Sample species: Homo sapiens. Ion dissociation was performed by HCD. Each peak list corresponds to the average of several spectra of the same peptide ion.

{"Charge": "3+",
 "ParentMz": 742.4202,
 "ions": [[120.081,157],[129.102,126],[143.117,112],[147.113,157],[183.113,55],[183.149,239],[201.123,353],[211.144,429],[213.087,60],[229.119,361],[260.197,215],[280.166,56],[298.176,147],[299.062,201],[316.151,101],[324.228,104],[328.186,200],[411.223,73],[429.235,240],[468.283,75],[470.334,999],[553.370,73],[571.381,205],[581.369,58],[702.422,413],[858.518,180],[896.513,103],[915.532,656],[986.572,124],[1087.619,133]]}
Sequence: LDVTPLSLGIETAGGVMTPLIK
Estimated confidence: almost certain
Calculated monoisotopic mass: 2224.2389 Da
Share of listed intensity explained: 91%
Bond coverage: 13 of 21
From protein: Heat shock-related 70 kDa protein 2 (HSPA2, P54652)
Position in protein: 397-418
What each peak is: y1 (147.11); y2 (260.20); y4 (470.33); y5 (571.38); y6 (702.42); y8 (858.52); y9 (915.53); y10 (986.57); y11 (1087.62); b2 (229.12); b3 (328.19); b4 (429.24); b9 (896.51); y1-18 (129.10); y5-18 (553.37); b4-18 (411.22); a2 (201.12); int PL-28 (183.15); int PL (211.14); int VTP-18 (280.17); int VTP (298.18); int DVT (316.15); int PLI (324.23); int PLSLG (468.28); int PLSLGI (581.37)